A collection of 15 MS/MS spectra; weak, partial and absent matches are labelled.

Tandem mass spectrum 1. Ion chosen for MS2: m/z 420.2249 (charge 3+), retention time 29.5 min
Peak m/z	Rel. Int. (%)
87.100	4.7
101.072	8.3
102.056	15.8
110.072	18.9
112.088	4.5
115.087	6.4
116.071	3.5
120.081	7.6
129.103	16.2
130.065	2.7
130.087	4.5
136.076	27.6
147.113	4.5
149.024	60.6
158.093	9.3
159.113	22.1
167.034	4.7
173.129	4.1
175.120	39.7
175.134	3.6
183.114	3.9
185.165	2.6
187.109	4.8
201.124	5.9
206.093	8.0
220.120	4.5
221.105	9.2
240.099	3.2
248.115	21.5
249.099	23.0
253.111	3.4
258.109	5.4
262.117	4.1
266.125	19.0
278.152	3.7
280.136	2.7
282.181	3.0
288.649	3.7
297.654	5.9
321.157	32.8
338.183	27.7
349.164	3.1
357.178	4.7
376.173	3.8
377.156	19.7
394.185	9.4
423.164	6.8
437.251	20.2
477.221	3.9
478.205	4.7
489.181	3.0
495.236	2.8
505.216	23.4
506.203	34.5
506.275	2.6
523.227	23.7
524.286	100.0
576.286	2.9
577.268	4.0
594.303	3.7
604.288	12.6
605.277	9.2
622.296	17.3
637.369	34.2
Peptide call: QHQEVISVYR [99%]
Elemental formula: C55H87N17O17 | Monoisotopic mass: 1257.6466 Da | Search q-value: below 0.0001 | Observed mass: 1257.653 Da | Residues whose order the peaks leave open: Q1-H2
Fragment matches:
mz,ion
101.072,a1
102.056,imm. E
110.072,imm. H
112.088,imm. R-NH3
136.076,imm. Y
158.093,y1-NH3
159.113,internal SV-CO
173.129,internal IS-CO
175.120,y1
183.114,internal IS-H2O
187.109,internal SV
201.124,internal IS
240.099,internal QE-H2O
248.115,b2-H2O
249.099,b2-NH3
253.111,b4-H2O 2+
258.109,internal QE
262.117,b4 2+
266.125,b2
321.157,y2-NH3
338.183,y2
357.178,internal QEV
376.173,b3-H2O
377.156,b3-NH3
394.185,b3
437.251,y3
495.236,a4
505.216,b4-H2O
506.203,b4-NH3
506.275,y4-H2O
523.227,b4
524.286,y4
594.303,a5
604.288,b5-H2O
622.296,b5
637.369,y5

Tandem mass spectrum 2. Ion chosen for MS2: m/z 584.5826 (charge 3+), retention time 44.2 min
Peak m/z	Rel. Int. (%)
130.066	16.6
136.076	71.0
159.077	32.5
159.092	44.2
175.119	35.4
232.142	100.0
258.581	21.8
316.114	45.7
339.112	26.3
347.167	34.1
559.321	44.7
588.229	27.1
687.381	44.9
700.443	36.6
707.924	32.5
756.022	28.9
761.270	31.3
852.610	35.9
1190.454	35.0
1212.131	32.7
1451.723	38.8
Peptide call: DAEDAMDAMDGAVLDGR [90%]
Elemental formula: C68H110N20O30S2 | Monoisotopic mass: 1750.7138 Da | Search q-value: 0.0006 | Observed mass: 1750.726 Da | Residues whose order the peaks leave open: D1-E3, D4-D10, G11-A12, V13-L14
Fragment matches:
mz,ion
159.077,a2
175.119,y1
232.142,y2
316.114,b3
347.167,y3
559.321,y5
687.381,y7

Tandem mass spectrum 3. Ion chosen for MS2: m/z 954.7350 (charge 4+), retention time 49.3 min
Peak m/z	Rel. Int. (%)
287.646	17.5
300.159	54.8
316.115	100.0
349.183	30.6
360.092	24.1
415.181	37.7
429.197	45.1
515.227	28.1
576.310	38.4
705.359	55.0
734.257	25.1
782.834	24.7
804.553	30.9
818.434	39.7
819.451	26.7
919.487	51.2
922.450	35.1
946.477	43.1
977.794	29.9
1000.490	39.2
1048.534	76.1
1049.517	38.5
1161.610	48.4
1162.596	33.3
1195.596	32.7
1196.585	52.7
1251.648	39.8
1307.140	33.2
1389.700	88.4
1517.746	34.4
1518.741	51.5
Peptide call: ALALDEAVSQSTQITEFHDKIEPMLETLENLSSR [90%]
Elemental formula: C164H267N43O59S | Monoisotopic mass: 3814.8935 Da | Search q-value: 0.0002 | Observed mass: 3814.911 Da | Residues whose order the peaks leave open: A1-Q13, I14-I21, P23-M24, N30-L31, S32-R34
Fragment matches:
mz,ion
316.115,internal DEA
349.183,y3
415.181,internal DEAV
429.197,internal ALDE
515.227,internal TEFH
576.310,y5
705.359,y6
818.434,y7
919.487,y8
1048.534,y9
1161.610,y10
1251.648,y21 2+
1307.140,y22-NH3 2+
1389.700,y12
1518.741,y13

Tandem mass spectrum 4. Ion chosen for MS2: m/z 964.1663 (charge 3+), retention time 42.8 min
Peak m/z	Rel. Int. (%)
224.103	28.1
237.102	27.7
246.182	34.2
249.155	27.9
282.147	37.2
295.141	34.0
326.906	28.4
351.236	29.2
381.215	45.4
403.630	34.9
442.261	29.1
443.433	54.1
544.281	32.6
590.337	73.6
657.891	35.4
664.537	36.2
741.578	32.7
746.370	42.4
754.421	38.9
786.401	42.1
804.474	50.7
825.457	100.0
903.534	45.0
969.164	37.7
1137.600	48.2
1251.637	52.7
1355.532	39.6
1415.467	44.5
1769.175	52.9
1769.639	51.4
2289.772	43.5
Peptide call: TTPPSVYPLAPGSAAQTNSM(+15.99)VTLGC(+71.04)LVK [90%]
Elemental formula: C126H208N32O41S2 | Monoisotopic mass: 2889.4616 Da | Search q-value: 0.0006 | Observed mass: 2889.477 Da | Residues whose order the peaks leave open: T1-Y7, P8-T17, S19-M20, T22-L23, G24-L26, V27-K28
Fragment matches:
mz,ion
246.182,y2
282.147,b3-H2O
381.215,internal PPSV
590.337,y5
746.370,b7
804.474,y7
903.534,y8
1137.600,y10
1251.637,y11

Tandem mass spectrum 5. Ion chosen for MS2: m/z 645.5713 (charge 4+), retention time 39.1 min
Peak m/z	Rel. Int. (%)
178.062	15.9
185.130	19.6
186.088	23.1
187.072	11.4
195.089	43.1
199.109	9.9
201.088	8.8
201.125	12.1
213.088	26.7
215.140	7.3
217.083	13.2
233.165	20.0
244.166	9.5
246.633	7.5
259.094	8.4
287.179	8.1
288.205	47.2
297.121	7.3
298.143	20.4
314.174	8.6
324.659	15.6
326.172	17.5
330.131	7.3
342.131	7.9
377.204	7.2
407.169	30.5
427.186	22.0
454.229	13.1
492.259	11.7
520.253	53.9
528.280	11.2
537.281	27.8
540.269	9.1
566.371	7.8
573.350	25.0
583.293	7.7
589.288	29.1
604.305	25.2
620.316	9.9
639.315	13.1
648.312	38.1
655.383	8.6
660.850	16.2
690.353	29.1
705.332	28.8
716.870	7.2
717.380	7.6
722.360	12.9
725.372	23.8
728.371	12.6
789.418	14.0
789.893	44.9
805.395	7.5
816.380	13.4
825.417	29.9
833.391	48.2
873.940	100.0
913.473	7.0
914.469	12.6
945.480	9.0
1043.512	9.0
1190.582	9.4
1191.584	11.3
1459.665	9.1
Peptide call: GHPDLQGQPAEEIFESVGDRELR [99%]
Elemental formula: C110H171N33O39 | Monoisotopic mass: 2578.2412 Da | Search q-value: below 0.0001 | Observed mass: 2578.256 Da | Residues whose order the peaks leave open: G1-H2, P3-D4, F14-D19, R20-E21, L22-R23
Fragment matches:
mz,ion
186.088,internal QG
195.089,b2
201.088,internal AE
213.088,internal PD
217.083,internal ES
259.094,internal EE
287.179,y4 2+
288.205,y2
298.143,internal PAE
324.659,b6 2+
326.172,internal PDL
330.131,internal AEE
407.169,b4
427.186,internal PAEE
454.229,internal PDLQ
492.259,a5
520.253,b5
540.269,internal PAEEI
573.350,y4
604.305,y10 2+
620.316,a6
639.315,internal PDLQGQ
648.312,b6
660.850,y11 2+
705.332,b7
725.372,y12 2+
728.371,y6-NH3
789.893,y13 2+
805.395,a8
816.380,b15-NH3 2+
825.417,y14 2+
833.391,b8
873.940,y15 2+
914.469,y8-NH3
1043.512,y9-NH3
1190.582,y10-NH3
1191.584,y10-NH3 M+1

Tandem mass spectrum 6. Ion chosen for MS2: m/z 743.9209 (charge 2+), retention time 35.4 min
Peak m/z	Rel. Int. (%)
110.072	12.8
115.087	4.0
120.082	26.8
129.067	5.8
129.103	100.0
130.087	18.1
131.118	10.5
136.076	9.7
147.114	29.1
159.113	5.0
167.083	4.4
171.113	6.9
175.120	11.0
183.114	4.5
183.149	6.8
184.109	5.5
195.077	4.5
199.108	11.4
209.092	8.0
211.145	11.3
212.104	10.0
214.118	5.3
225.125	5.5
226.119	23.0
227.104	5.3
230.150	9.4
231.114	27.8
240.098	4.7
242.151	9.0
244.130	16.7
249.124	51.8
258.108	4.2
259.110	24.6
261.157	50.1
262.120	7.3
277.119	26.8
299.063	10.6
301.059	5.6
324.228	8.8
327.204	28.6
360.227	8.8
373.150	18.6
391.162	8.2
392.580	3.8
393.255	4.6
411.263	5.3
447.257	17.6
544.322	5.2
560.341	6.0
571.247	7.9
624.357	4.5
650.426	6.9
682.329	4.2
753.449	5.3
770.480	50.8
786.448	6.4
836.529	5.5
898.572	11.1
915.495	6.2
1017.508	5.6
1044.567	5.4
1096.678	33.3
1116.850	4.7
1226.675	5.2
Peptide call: EFNPTKPLLSVNK [99%]
Elemental formula: C68H111N17O20 | Monoisotopic mass: 1485.8191 Da | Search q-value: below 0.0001 | Observed mass: 1485.827 Da | Residues whose order the peaks leave open: E1-F2, P4-T5, P7-L8
Fragment matches:
mz,ion
120.082,imm. F
129.103,y1-H2O
130.087,y1-NH3
147.114,y1
171.113,internal PT-CO
183.149,internal PL-CO
184.109,internal NP-CO
199.108,internal PT
211.145,internal PL
212.104,internal NP
214.118,internal VN
230.150,internal TK
244.130,y2-NH3
249.124,a2
259.110,b2-H2O
261.157,y2
262.120,internal FN
277.119,b2
324.228,internal PLL
327.204,internal PTK
360.227,y3
373.150,b3-H2O
391.162,b3
411.263,internal PLLS
447.257,y4
560.341,y5
571.247,b5-H2O
650.426,internal PTKPLL
753.449,y7-NH3
770.480,y7
898.572,y8
1096.678,y10
1226.675,b11

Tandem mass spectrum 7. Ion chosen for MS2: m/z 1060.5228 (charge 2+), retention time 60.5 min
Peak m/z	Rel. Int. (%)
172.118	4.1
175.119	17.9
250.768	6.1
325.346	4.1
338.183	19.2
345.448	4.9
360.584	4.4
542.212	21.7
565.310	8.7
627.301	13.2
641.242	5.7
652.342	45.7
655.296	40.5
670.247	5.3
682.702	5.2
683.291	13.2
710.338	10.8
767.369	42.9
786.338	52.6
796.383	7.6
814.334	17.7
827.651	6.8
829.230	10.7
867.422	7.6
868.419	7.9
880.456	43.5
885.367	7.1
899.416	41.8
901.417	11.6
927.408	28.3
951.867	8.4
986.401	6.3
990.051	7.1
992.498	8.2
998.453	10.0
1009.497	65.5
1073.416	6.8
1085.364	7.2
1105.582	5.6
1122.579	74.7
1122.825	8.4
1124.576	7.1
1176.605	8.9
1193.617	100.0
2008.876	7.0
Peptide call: NDANRLQDAIAKVEDEYR [90%]
Elemental formula: C88H142N28O33 | Monoisotopic mass: 2119.0294 Da | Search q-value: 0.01 | Observed mass: 2119.031 Da | Residues whose order the peaks leave open: N1-D8, A11-E16
Fragment matches:
mz,ion
175.119,y1
338.183,y2
710.338,y12-NH3 2+
1009.497,y8
1122.579,y9
1193.617,y10

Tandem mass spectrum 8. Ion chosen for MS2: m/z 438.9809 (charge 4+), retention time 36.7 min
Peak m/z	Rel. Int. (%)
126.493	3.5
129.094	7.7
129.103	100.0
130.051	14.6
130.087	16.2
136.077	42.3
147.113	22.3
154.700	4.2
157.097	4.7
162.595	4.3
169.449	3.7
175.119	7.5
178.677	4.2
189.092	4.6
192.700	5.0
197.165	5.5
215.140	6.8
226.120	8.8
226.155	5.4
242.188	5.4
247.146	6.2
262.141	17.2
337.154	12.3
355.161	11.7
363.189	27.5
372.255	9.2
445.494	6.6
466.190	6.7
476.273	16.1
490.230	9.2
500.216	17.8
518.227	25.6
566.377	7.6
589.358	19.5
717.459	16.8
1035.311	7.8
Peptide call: EDKYEEEIKILTDK [90%]
Elemental formula: C77H125N17O29 | Monoisotopic mass: 1751.8829 Da | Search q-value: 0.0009 | Observed mass: 1751.894 Da | Residues whose order the peaks leave open: E1-I8
Fragment matches:
mz,ion
129.103,y1-H2O
130.087,y1-NH3
136.077,imm. Y
147.113,y1
215.140,internal LT
242.188,internal IK
262.141,y2
355.161,b3-H2O
363.189,y3
476.273,y4
518.227,b4-H2O
589.358,y5
717.459,y6

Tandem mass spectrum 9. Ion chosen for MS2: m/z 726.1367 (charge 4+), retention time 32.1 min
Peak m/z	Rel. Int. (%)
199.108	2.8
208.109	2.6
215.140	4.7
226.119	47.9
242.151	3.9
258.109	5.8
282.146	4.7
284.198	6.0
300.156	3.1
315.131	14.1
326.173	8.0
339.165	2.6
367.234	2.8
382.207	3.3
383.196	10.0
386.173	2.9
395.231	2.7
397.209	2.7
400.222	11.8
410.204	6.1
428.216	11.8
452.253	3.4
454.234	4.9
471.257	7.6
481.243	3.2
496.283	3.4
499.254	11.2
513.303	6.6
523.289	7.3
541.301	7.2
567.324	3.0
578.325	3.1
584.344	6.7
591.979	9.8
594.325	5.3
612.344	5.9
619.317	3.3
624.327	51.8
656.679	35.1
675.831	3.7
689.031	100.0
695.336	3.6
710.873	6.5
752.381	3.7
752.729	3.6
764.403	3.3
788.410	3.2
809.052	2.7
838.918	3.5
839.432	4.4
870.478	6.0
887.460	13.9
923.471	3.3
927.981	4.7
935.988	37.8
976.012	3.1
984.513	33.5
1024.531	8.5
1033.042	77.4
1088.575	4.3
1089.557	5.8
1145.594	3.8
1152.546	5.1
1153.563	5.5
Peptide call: GAEGILAPQPPPPQQHQERPGAAAIGSAR [90%]
Elemental formula: C125H201N41O39 | Monoisotopic mass: 2900.5005 Da | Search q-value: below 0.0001 | Observed mass: 2900.518 Da | Residues whose order the peaks leave open: G1-E3, P8-Q9, P13-Q15, H16-Q17, E18-R19, P20-R29
Fragment matches:
mz,ion
226.119,internal PQ
242.151,internal AIG
258.109,b3
282.146,internal EGI-H2O
284.198,internal GIL
300.156,internal EGI
315.131,b4
400.222,a5
410.204,b5-H2O
428.216,b5
513.303,a6
523.289,b6-H2O
541.301,b6
578.325,y12 2+
584.344,a7
591.979,y17 3+
594.325,b7-H2O
612.344,b7
624.327,y18 3+
656.679,y19 3+
689.031,y20 3+
710.873,y14 2+
870.478,y10
887.460,y17 2+
935.988,y18 2+
976.012,y19-NH3 2+
984.513,y19 2+
1024.531,y20-NH3 2+
1033.042,y20 2+
1145.594,y22 2+

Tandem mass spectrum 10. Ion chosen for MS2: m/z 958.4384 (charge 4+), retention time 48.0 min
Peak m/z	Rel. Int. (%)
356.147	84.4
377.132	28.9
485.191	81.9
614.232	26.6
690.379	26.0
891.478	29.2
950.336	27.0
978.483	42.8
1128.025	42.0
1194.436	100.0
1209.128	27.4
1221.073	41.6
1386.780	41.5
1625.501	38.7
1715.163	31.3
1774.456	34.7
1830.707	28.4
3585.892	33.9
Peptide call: APPPVFYNKPPEIDITC(+71.04)WDADPVPEEEEGFEGGD [60%]
Observed mass: 3829.724 Da
Fragment matches:
mz,ion
356.147,internal PEE
377.132,y4
485.191,internal PEEE
614.232,internal PEEEE
950.336,y9-H2O
1128.025,b19 2+
1194.436,y11
1221.073,b21 2+

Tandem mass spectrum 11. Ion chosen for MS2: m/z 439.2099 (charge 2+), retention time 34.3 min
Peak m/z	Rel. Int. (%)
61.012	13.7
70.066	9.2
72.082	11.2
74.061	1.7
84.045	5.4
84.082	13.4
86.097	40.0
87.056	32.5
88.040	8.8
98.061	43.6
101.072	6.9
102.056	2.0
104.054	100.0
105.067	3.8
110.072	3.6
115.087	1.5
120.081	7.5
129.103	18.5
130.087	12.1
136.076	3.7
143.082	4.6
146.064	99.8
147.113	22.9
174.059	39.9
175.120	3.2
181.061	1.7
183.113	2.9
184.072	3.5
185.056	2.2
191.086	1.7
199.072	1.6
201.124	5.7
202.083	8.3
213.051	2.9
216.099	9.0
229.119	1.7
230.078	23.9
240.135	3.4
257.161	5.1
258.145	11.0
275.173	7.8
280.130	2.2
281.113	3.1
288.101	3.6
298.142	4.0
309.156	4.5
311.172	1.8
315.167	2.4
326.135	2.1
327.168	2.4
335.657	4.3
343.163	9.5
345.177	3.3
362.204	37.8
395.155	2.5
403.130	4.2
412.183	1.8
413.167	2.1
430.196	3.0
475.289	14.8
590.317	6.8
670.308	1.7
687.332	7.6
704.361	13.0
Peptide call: (+42.01)-MNDISQK [99%]
Elemental formula: C35H60N10O14S | Monoisotopic mass: 876.4011 Da | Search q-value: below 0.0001 | Observed mass: 876.405 Da | Residues whose order the peaks leave open: none
Fragment matches:
mz,ion
84.045,imm. Q-NH3
84.082,imm. K-NH3
86.097,imm. L/I
87.056,imm. N
88.040,imm. D
101.072,imm. Q
104.054,imm. M
129.103,y1-H2O
130.087,y1-NH3
146.064,a1
147.113,y1
174.059,b1
183.113,internal IS-H2O
201.124,internal IS
202.083,internal ND-CO
216.099,internal SQ
229.119,internal DI
230.078,internal ND
257.161,y2-H2O
258.145,y2-NH3
275.173,y2
288.101,b2
343.163,internal NDI
345.177,y3-NH3
362.204,y3
403.130,b3
430.196,internal NDIS
475.289,y4
590.317,y5
687.332,y6-NH3
704.361,y6

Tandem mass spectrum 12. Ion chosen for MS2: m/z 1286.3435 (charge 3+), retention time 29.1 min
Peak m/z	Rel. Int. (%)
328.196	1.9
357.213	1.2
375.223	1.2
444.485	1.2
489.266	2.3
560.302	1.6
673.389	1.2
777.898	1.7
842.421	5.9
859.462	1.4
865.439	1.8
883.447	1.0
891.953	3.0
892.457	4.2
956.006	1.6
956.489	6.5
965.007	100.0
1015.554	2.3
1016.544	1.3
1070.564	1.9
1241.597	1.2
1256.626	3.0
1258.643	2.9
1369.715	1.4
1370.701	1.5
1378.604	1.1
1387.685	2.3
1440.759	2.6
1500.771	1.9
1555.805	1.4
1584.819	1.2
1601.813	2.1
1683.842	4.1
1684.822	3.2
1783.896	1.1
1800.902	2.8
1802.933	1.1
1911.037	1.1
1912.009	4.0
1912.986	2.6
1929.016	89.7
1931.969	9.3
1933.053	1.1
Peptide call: SIIKPEWIRMFSTPELQRLISGDNAEIDLEDLK [45%]
Observed mass: 3856.009 Da
Fragment matches:
mz,ion
357.213,y3-H2O
375.223,y3
891.953,y16-H2O 2+
892.457,y16-NH3 2+
956.006,b16-H2O 2+
956.489,y8-H2O
965.007,b16 2+
1783.896,y16-NH3
1800.902,y16
1911.037,b16-H2O
1912.009,b16-NH3
1929.016,b16

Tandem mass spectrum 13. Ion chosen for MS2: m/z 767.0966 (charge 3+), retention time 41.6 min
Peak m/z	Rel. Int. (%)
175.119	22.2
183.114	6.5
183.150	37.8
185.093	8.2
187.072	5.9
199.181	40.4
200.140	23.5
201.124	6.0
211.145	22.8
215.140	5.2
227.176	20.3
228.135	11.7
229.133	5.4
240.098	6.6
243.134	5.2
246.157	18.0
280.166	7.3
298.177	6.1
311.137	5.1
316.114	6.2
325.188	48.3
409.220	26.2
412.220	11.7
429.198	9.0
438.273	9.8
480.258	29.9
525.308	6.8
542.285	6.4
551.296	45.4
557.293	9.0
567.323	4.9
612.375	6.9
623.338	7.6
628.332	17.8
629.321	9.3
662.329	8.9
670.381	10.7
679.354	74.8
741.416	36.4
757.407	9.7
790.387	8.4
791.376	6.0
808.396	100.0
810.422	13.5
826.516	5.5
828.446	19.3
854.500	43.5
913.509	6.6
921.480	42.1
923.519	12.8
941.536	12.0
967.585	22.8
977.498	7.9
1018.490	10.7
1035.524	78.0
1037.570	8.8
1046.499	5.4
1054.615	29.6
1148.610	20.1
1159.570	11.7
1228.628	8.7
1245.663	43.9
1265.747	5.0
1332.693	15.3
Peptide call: IIAKGEELLSPLNLEQAAYAR [99%]
Elemental formula: C103H171N27O32 | Monoisotopic mass: 2298.2583 Da | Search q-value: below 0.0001 | Observed mass: 2298.268 Da | Residues whose order the peaks leave open: A3-E6
Fragment matches:
mz,ion
175.119,y1
183.114,internal LS-H2O
183.150,internal PL-CO
185.093,internal SP
187.072,internal GE
199.181,a2
200.140,internal AK
201.124,internal LS
211.145,internal PL
215.140,internal EL-CO
227.176,b2
228.135,internal LN
243.134,internal EL
246.157,y2
298.177,b6-NH3 2+
316.114,internal GEE
325.188,internal PLN
409.220,y3
412.220,internal SPLN
429.198,internal GEEL
438.273,internal PLNL
480.258,y4
551.296,y5
612.375,b6
623.338,y11 2+
662.329,y6-NH3
679.354,y6
741.416,b7
790.387,y7-H2O
791.376,y7-NH3
808.396,y7
854.500,b8
921.480,y8
967.585,b9
1018.490,y9-NH3
1035.524,y9
1054.615,b10
1148.610,y10
1228.628,y11-NH3
1245.663,y11
1332.693,y12

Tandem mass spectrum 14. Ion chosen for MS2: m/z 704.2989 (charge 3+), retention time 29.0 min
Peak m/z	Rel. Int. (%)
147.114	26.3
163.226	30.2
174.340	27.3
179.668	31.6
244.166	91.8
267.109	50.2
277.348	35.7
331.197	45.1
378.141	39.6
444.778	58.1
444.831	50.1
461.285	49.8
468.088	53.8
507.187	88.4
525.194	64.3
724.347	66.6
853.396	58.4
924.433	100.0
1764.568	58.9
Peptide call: EHEEPTTSEM(+15.99)AEETYSPK [90%]
Elemental formula: C87H131N21O38S | Monoisotopic mass: 2109.8685 Da | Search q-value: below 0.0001 | Observed mass: 2109.875 Da | Residues whose order the peaks leave open: E1-H2, P5-M10, E13-Y15
Fragment matches:
mz,ion
147.114,y1
244.166,y2
267.109,b2
331.197,y3
378.141,b3-H2O
507.187,b4-H2O
525.194,b4
724.347,y6
853.396,y7
924.433,y8

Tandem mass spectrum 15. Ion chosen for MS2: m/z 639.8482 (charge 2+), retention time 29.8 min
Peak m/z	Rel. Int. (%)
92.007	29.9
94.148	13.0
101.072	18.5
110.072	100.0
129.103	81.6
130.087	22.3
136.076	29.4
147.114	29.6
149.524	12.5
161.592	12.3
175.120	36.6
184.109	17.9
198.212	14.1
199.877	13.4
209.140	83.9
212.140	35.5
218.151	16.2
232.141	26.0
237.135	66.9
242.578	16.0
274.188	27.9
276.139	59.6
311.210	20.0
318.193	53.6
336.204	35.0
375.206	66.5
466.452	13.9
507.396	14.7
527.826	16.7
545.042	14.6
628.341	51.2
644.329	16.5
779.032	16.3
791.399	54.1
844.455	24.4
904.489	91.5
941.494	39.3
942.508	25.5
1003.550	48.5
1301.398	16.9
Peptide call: M(+15.99)KVIYPAVEGR [99%]
Elemental formula: C57H95N15O16S | Monoisotopic mass: 1277.6802 Da | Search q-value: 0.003 | Observed mass: 1277.682 Da | Residues whose order the peaks leave open: M1-K2, P6-E9
Fragment matches:
mz,ion
136.076,imm. Y
175.120,y1
212.140,b2-CH4SO
232.141,y2
276.139,b2
311.210,b3-CH4SO
375.206,b3
628.341,y6
791.399,y7
904.489,y8
1003.550,y9

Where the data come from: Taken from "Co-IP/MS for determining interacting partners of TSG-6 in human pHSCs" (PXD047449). Source species: Homo sapiens. Recorded for this sample: material: primary hepatic stellate cells; treatment: recombinant His-tagged TSG-6; time: 2 h; extract: anti-His tag co-immunoprecipitation. Digestion: trypsin. The mass spectrometer used was Orbitrap Fusion, with HCD as the fragmentation method.